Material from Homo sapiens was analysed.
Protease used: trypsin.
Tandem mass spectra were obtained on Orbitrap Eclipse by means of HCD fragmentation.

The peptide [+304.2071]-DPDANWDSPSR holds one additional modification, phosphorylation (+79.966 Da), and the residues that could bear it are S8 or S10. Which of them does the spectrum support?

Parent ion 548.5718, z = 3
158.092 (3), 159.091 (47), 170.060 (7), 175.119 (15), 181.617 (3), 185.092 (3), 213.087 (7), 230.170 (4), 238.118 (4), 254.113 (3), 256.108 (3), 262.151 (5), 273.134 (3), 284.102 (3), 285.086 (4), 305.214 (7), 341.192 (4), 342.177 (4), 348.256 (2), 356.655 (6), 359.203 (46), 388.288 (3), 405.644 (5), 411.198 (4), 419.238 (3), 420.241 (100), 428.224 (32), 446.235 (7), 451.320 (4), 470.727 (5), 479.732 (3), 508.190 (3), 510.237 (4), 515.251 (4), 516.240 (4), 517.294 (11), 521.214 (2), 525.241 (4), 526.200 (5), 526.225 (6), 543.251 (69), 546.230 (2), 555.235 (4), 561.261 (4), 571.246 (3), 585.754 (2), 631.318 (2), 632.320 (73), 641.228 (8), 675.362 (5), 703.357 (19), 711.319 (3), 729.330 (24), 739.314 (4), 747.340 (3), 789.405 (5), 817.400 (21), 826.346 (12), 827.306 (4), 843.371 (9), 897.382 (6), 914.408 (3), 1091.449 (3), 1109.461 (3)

The peptide is [+304.2071]-DPDANWDS[+79.9663]PSR, with the modification on S8. Ion(s) y2 at 262.151 and y3 at 359.203: match for S8, no match for S10.

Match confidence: near certain, 99%
Assigned peaks: 175.119 = y1, 262.151 = y2, 359.203 = y3, 526.200 = y4, 641.228 = y5, 827.306 = y6, 420.241 = b1, 517.294 = b2, 632.320 = b3, 703.357 = b4, 817.400 = b5, 158.092 = y1-NH3, 341.192 = y3-H2O, 342.177 = y3-NH3, 428.224 = y4-H3PO4, 508.190 = y4-H2O, 543.251 = y5-H3PO4, 729.330 = y6-H3PO4, 405.644 = y6-NH3++, 843.371 = y7-H3PO4, 914.408 = y8-H3PO4, 675.362 = a4, 789.405 = a5, 185.092 = int. PS, 213.087 = int. PD, 159.091 = immonium W, 305.214 = intact tag